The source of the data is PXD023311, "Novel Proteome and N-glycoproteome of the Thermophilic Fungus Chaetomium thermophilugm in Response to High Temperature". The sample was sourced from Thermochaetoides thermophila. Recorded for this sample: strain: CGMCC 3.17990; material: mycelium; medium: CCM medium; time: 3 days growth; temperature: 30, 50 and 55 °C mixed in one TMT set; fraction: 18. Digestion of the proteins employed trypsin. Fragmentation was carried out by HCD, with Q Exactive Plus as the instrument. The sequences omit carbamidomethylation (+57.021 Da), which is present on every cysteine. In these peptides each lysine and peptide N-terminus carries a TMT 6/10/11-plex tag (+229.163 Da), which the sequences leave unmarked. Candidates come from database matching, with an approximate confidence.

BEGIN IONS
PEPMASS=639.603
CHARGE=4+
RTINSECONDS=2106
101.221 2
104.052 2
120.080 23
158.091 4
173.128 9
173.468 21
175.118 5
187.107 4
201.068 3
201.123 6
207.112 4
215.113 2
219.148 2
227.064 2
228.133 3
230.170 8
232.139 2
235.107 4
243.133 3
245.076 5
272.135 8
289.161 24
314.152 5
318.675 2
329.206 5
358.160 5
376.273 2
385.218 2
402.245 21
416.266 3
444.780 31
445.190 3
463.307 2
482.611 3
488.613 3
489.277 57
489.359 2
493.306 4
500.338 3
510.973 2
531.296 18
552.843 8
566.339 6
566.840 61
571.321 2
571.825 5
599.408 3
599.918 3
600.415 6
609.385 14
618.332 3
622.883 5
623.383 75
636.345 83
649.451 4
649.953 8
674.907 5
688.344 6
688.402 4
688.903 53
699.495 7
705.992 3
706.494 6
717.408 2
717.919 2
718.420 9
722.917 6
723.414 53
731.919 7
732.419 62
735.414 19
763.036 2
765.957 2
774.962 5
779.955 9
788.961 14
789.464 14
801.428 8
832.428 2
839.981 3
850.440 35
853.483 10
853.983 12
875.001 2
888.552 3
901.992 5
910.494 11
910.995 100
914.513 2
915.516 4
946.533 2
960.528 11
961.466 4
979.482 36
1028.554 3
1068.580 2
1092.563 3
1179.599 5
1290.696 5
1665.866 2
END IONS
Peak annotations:
ion	m/z
y1	175.118
y2	232.139
y3	289.161
y4	402.245
y5	489.277
y6	636.345
y6²⁺	318.675
y7	735.414
y8	850.440
y9	979.482
y10	1092.563
y11	1179.599
b2	416.266
b3	531.296
b4	888.552
b4²⁺	444.780
b5²⁺	493.306
b6²⁺	566.840
b7²⁺	623.383
b8²⁺	688.903
b9²⁺	732.419
b10²⁺	788.961
b11²⁺	853.483
b12²⁺	910.995
b13²⁺	960.528
y1-NH3	158.091
y2-NH3	215.113
y3-NH3	272.135
y4-NH3	385.218
y6-H2O	618.332
y7-H2O	717.408
y8-H2O	832.428
y9-H2O	961.466
b9-H2O²⁺	723.414
b10-H2O²⁺	779.955
b12-H2O²⁺	901.992
b15-H2O²⁺	1068.580
internal SI-CO	173.128
internal SI	201.123
internal FS-CO	207.112
internal ED-H2O	227.064
internal IGG	228.133
internal FS	235.107
internal IE	243.133
internal ED	245.076
internal IED	358.160
internal SIED	445.190
M immonium	104.052
F immonium	120.080
whole tag	230.170
b10²⁺ iso1	789.464
b11²⁺ iso1	853.983
Candidate: SVDKPFLMSIEDVFSIGGR, near certain
Molecular formula: C110[13C]8H189N25[15N]2O33S; Matched intensity: 80%; Bonds covered: 17 of 18; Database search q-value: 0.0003; Protein's organism: Chaetomium thermophilum; Observed mass: 2554.383 Da; Residues the ladder does not order: S1-V2
Probably mixed in: SDQAGILNLLVAAKPLLK (4+), giving y1 376.273, y2 489.359, b5 688.344, y4 699.495, b6 801.428, b7 914.513, b8 1028.554